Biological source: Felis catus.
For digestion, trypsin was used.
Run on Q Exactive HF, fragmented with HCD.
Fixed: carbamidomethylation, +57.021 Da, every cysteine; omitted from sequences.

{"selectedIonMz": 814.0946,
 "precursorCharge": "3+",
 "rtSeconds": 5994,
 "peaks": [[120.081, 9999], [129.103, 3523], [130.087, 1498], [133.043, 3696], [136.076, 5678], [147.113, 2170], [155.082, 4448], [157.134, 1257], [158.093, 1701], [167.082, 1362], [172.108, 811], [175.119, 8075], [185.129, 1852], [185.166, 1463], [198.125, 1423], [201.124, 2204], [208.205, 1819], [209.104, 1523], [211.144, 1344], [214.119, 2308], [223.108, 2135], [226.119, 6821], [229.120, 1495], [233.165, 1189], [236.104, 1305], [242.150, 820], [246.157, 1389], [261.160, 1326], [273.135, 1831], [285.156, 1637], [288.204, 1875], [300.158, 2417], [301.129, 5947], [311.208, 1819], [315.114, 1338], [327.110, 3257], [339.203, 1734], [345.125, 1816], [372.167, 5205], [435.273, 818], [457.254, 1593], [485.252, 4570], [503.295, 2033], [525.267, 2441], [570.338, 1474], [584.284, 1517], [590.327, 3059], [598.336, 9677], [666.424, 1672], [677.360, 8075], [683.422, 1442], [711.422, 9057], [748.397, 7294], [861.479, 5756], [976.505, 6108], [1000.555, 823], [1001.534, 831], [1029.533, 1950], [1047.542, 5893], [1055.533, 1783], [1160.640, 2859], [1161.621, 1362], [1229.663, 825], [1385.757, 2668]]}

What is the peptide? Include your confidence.
YHALLIPSCPGALADLASSGSLAR
How sure: 0.99

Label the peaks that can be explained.
133.043 is immonium C(cam); 136.076 is immonium Y; 155.082 is internal-PG; 157.134 is internal-AL-CO; 158.093 is y1-NH3; 175.119 is y1; 185.129 is internal-AL; 201.124 is internal-SL; 209.104 is internal-HA; 211.144 is internal-IP; 226.119 is internal-PGA; 229.120 is internal-DL; 242.150 is internal-GAL; 246.157 is y2; 273.135 is a2; 300.158 is internal-LAD; 301.129 is b2; 315.114 is internal-CPG; 327.110 is internal-PSC-H2O; 339.203 is internal-PGAL; 345.125 is internal-PSC; 372.167 is b3; 435.273 is internal-HALL; 457.254 is a4; 485.252 is b4; 503.295 is y5; 525.267 is internal-PGALAD; 570.338 is a5; 590.327 is y6; 598.336 is b5; 677.360 is y7; 683.422 is a6; 711.422 is b6; 748.397 is y8; 861.479 is y9; 976.505 is y10; 1029.533 is y11-H2O; 1047.542 is y11; 1055.533 is b9; 1160.640 is y12

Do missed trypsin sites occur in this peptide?
No site was missed.

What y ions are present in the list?
y1, y2, y5, y6, y7, y8, y9, y10, y11 and y12.

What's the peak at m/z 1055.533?
The peak at m/z 1055.533 is the ion b9, which here means the first 9 residues (YHALLIPSC), charge 1+.